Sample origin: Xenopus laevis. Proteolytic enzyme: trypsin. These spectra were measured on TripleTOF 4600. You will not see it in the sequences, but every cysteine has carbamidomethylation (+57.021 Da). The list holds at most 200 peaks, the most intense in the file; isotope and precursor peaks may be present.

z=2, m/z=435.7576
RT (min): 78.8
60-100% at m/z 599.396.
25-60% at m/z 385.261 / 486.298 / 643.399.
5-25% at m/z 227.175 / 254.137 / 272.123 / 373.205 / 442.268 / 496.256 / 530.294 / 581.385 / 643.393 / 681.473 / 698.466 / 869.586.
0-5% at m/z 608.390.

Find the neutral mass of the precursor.
First m/z − 1.00728, then × 2: 869.501 Da.

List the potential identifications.
DGVLTPLR - 0.99

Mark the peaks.
385.261 is y3, 581.385 is y5-H2O, 599.396 is y5, 698.466 is y6

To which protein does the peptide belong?
ER membrane protein complex subunit 1 (emc1, Q6NRB9), residues 306 to 313; it is shared, with other genes numbering 4.

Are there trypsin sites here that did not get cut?
None present.

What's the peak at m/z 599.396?
mz=599.396; ion=y5; description=the last 5 residues (LTPLR), charge 1+